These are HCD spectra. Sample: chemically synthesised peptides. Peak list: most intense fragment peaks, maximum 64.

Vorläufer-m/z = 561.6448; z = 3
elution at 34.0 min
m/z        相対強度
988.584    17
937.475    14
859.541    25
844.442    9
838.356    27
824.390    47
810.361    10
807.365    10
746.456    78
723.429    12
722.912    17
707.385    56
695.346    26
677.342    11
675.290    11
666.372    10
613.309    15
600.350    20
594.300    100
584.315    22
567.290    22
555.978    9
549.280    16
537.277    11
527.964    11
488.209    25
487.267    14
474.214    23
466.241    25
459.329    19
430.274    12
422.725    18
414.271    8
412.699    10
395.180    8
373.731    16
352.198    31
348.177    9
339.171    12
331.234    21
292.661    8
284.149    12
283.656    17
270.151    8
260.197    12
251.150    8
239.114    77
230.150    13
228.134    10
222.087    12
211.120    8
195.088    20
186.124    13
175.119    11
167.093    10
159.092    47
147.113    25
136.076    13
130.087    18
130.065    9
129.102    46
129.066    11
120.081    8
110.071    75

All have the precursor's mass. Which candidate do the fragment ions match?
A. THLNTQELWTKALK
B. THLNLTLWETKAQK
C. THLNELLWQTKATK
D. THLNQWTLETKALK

Which one? A, THLNTQELWTKALK. b and y ions matched to peaks: 21 for A, 6 for B, 6 for C and 10 for D.

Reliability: near certain, 99%
Fragment assignments:
746.456  y6
239.114  b2
110.071  H immonium
824.390  b7
159.092  W immonium
129.102  y1-H2O
352.198  b3
695.346  b6
147.113  y1
859.541  y7
466.241  b4
567.290  b5
331.234  y3
459.329  y4
130.087  y1-NH3
722.912  y12++
988.584  y8
549.280  b5-H2O
373.731  y6++
487.267  internal WTKA
937.475  b8
230.150  internal TK
339.171  b6-H2O++
430.274  y7++
260.197  y2
284.149  b5++
677.342  b6-H2O
527.964  y13+++
412.699  b7++
807.365  b7-NH3
666.372  y11++
228.134  internal LN
348.177  b6++
414.271  internal TKAL
251.150  internal HL
211.120  a2